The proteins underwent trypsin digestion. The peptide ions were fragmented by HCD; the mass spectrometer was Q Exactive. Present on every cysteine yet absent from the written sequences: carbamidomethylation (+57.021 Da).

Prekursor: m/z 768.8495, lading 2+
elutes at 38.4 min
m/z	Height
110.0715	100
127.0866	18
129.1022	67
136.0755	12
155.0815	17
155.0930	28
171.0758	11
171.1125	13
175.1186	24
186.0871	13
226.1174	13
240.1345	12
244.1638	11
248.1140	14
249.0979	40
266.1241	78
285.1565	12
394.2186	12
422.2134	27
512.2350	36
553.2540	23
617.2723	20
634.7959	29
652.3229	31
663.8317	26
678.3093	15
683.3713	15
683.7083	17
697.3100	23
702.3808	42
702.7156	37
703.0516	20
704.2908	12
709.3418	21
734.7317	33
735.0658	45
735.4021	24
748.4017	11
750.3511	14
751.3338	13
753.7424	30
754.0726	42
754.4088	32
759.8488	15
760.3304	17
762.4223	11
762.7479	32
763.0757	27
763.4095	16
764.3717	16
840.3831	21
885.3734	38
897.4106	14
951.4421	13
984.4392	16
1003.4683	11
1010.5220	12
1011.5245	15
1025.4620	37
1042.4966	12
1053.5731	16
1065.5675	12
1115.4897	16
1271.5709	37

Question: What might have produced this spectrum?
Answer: HQGVMVGMGQKDSY
Confidence in the match: secure, 99%

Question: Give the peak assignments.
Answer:
H immonium: 110.0715
Y immonium: 136.0755
int. QG: 186.0871
b2-H2O: 248.1140
b2-NH3: 249.0979
b2: 266.1241
int. QGV: 285.1565
a4: 394.2186
b4: 422.2134
y4: 512.2350
b5: 553.2540
b12 2+: 634.7959
b6: 652.3229
b13 2+: 678.3093
y6: 697.3100
b7: 709.3418
p-H2O 2+: 759.8488
p-NH3 2+: 760.3304
b8: 840.3831
y8: 885.3734
b9: 897.4106
y9: 984.4392
b10: 1025.4620
y10: 1115.4897
y12: 1271.5709

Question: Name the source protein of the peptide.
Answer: Actin, cytoplasmic 2 (ACTG1, P63261), residues 40 to 53 (other genes whose proteins hold it: 5).

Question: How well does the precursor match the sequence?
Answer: -1.1 ppm, based on a calculated m/z of 768.8503.

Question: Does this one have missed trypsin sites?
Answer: 1, namely after K11.